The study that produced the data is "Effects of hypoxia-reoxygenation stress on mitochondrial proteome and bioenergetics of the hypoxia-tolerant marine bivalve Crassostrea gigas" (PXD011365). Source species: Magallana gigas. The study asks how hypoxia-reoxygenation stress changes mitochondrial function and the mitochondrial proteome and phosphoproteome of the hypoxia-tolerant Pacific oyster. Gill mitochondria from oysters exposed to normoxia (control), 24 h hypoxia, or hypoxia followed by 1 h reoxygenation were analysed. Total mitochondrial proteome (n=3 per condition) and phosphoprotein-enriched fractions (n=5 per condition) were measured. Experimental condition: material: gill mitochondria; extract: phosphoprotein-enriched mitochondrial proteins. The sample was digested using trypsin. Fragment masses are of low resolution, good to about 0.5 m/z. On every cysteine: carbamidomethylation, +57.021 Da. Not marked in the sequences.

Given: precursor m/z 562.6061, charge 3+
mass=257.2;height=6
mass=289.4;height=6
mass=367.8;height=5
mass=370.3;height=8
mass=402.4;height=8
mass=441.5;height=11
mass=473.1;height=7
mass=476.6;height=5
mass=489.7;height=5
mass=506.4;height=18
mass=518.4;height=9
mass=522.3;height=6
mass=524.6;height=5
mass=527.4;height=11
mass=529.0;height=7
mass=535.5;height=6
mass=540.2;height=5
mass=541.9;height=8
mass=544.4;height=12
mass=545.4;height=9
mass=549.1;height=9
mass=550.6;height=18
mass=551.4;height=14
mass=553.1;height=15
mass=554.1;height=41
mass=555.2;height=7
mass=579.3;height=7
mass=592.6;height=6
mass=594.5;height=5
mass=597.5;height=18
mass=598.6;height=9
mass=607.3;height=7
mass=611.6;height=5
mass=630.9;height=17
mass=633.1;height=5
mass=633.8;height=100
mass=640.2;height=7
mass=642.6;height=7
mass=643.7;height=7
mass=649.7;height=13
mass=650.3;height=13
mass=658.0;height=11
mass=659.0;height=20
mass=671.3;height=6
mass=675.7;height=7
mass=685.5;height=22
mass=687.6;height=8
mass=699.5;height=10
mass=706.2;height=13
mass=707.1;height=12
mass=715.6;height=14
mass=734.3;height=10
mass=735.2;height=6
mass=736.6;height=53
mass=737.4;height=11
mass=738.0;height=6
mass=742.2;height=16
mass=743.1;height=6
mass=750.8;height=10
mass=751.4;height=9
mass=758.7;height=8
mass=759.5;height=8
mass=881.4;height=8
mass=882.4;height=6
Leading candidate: NAAIANSYFTCAINR
Certainty: 99%
PTMs: only the fixed ones
Elemental formula: C72H112N22O23S
Theoretical neutral mass: 1684.7991 Da
Share of listed intensity explained: 33%
Backbone bonds with an ion: 9 of 14
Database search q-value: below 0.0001
Precursor neutral mass: 1684.796 Da
Order taken from the database: N1-A2, A5-Y8, N14-R15
Interpreted peaks: {"257.2": "b3", "289.4": "y2", "370.3": "b4", "402.4": "y3", "441.5": "y7 2+ or b5", "518.4": "b10-H2O 2+", "527.4": "b10 2+", "607.3": "b11 2+", "633.8": "b12-H2O 2+", "659.0": "y11 2+", "699.5": "b13 2+", "715.6": "y12 2+", "734.3": "y6", "735.2": "y6 isotope", "750.8": "y13 2+", "881.4": "y7", "882.4": "y7 isotope"}